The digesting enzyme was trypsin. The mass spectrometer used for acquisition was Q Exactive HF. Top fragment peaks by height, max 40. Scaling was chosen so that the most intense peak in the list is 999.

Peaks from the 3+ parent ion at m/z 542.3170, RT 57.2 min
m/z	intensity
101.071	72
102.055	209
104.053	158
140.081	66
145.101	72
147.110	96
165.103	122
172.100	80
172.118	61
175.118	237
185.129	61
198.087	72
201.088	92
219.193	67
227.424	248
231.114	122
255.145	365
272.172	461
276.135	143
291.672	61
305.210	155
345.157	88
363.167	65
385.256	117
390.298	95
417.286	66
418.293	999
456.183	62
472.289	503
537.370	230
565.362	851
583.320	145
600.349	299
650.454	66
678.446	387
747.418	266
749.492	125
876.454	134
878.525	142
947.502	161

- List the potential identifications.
  (+304.21)-LFLAEFQSIPR, probability 0.99

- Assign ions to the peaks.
  418.293 b1; 565.362 b2; 472.289 y4; 272.172 y2; 678.446 b3; 255.145 y2-NH3; 600.349 y5; 747.418 y6; 175.118 y1; 537.370 a2; 102.055 imm. E; 947.502 y8; 583.320 y5-NH3; 276.135 internal-FQ; 878.525 b5; 876.454 y7; 749.492 b4; 385.256 y3; 390.298 a1; 201.088 internal-AE; 345.157 internal-FQS-H2O; 101.071 imm. Q; 650.454 a3; 363.167 internal-FQS; 185.129 internal-LA; 291.672 y5-H2O^2

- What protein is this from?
  Receptor-type tyrosine-protein phosphatase C (PTPRC, A0A452FNU6), residues 410 to 420 (shared; other genes: 2).

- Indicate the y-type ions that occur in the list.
  y1, y2, y3, y4, y5, y6, y7 and y8.

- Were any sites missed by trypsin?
  No missed cleavages.